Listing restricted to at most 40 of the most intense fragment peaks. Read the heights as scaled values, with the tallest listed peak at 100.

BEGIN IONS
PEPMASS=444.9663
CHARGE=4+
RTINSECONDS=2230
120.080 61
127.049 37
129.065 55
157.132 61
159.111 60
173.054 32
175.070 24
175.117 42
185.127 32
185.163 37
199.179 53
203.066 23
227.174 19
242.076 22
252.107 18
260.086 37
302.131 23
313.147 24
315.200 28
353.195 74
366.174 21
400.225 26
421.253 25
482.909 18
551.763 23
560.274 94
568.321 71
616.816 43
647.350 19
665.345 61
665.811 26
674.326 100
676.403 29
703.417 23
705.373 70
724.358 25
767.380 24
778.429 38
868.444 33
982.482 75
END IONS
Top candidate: AGDSVDIHNYHFVFR
How sure: secure
Modifications: none | Formula: C81H113N23O23 | Calculated mass: 1775.8380 Da | Precursor error: -1.1 ppm | Share of listed intensity explained: 64% | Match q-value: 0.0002 | Neutral mass: 1775.836 Da | Order not fixed by the main ion series: A1-G2, V13-F14
What each peak is: F immonium (120.080), b2 (129.065), internal-GD (173.054), internal-DS-CO (175.070), y1 (175.117), internal-DS (203.066), internal-GDS-H2O (242.076), internal-HN (252.107), internal-GDS (260.086), internal-DSV (302.131), y5++ (353.195), internal-DIH (366.174), y3 (421.253), y11+++ (482.909), y8-NH3++ (551.763), y8++ (560.274), y4 (568.321), y9++ (616.816), y10-NH3++ (665.811), y10++ (674.326), y5 (705.373), y12++ (767.380), y6 (868.444), y7 (982.482)

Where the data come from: enzyme=trypsin. Instrument: Orbitrap Exploris 480, HCD.